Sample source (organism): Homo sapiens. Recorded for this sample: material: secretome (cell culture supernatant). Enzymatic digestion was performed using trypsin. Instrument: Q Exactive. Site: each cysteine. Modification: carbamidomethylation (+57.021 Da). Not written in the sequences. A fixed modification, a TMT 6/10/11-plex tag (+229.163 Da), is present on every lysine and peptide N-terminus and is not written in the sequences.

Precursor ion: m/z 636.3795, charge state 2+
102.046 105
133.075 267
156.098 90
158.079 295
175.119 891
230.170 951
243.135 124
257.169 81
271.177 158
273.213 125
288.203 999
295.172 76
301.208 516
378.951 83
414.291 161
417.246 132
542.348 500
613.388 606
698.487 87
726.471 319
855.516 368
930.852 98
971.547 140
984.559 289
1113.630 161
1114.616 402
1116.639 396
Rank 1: ALQALEELR, 99%
PTMs: only the fixed ones
Elemental formula: C53[13C]4H99N14[15N]O17
Monoisotopic mass: 1270.7448 Da
Intensity explained: 75%
Backbone bonds with an ion: 8 of 8
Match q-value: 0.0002
Protein: Plectin (PLEC, Q15149)
Protein positions: 1671-1679
Species: Homo sapiens
Stretches of unproven order: none
Peaks accounted for:
| m/z | ion |
|---|---|
| 288.203 | y2+ |
| 230.170 | cleaved tag |
| 175.119 | y1+ |
| 613.388 | b4+ |
| 301.208 | b1+ |
| 542.348 | b3+ |
| 855.516 | b6+ |
| 726.471 | b5+ |
| 984.559 | b7+ |
| 414.291 | b2+ |
| 271.177 | y2-NH3+ |
| 971.547 | y8+ |
| 417.246 | y3+ |
| 273.213 | a1+ |
| 243.135 | int(LE) |